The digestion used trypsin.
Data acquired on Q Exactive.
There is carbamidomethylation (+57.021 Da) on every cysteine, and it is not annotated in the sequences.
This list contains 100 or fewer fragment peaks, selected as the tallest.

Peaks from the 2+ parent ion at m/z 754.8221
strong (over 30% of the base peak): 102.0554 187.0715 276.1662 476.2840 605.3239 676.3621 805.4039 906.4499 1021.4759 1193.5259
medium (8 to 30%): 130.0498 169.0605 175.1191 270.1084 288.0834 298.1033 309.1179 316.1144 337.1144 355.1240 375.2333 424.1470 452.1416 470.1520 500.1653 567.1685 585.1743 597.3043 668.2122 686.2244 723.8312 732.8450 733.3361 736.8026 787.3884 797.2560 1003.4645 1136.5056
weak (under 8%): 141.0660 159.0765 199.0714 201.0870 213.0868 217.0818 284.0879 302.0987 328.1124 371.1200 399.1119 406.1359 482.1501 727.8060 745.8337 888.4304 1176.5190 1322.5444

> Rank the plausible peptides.
1. EGEGDDTEAETVTR, probability 99%

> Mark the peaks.
676.36 y6, 805.40 y7, 906.45 y8, 476.28 y4, 1021.48 y9, 1193.53 y11, 187.07 b2, 605.32 y5, 276.17 y2, 102.06 a1, 298.10 b3-H2O, 1136.51 y10, 169.06 b2-H2O, 686.22 b7-H2O, 355.12 b4-H2O, 175.12 y1, 375.23 y3, 470.15 b5-H2O, 585.17 b6-H2O, 787.39 y7-H2O, 1003.46 y9-H2O, 316.11 b3, 288.08 int GDD, 159.08 a2, 284.09 int EGD-H2O, 888.43 y8-H2O, 201.09 int EA, 302.10 int EGD, 217.08 int DT, 199.07 int DT-H2O

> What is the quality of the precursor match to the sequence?
Compared with the calculated m/z (754.8210), the error amounts to +1.5 ppm.

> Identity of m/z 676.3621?
m/z 676.3621 is due to y6, that is, the last 6 residues (AETVTR), charge 1+.